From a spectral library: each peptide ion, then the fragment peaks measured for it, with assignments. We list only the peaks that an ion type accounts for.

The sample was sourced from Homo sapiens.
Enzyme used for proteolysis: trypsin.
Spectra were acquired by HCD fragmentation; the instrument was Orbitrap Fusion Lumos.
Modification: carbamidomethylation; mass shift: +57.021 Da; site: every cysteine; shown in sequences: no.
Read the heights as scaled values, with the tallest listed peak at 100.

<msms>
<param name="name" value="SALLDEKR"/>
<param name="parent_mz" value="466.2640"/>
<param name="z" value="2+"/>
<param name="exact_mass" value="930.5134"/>
<mzs>131.081 157.133 159.076 175.119 185.127 199.180 227.176 272.161 303.214 330.687 342.204 387.230 422.748 432.257 457.255 457.755 529.275 530.260 547.285 643.344 660.369 773.453 844.489</mzs>
<intensities>32.1 5.1 25.2 21.1 11.0 11.8 4.1 25.7 20.7 13.2 2.8 30.4 9.9 21.7 3.3 6.2 2.4 3.4 71.9 4.0 100.0 55.9 3.1</intensities>
<assignment>"a2" "internal-AL-CO" "b2" "y1" "internal-AL" "internal-LL-CO" "internal-LL" "b3" "y2" "y5^2" "internal-LLD" "y6^2" "y7^2" "y3" "precursor-H2O^2" "precursor-NH3^2" "y4-H2O" "y4-NH3" "y4" "y5-NH3" "y5" "y6" "y7"</assignment>
</msms>
How sure: very strong

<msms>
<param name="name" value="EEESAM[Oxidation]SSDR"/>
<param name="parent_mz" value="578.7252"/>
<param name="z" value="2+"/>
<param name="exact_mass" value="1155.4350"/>
<mzs>175.119 231.097 241.083 259.092 290.146 370.126 377.178 446.200 457.158 464.210 528.192 547.247 611.246 618.288 682.285 705.317 751.309 769.316 834.359 880.350 898.358</mzs>
<intensities>57.0 39.4 62.6 26.1 10.6 22.5 23.2 14.8 11.1 100.0 13.0 28.6 89.7 25.0 54.0 41.9 9.9 92.1 34.4 10.5 66.9</intensities>
<assignment>"y1" "a2" "b2-H2O" "b2" "y2" "b3-H2O" "y3" "y4-H2O" "b4-H2O" "y4" "b5-H2O" "y5-CH4SO" "y5" "y6-CH4SO" "y6" "y7-CH4SO" "y7-H2O" "y7" "y8-CH4SO" "y8-H2O" "y8"</assignment>
</msms>
How sure: very strong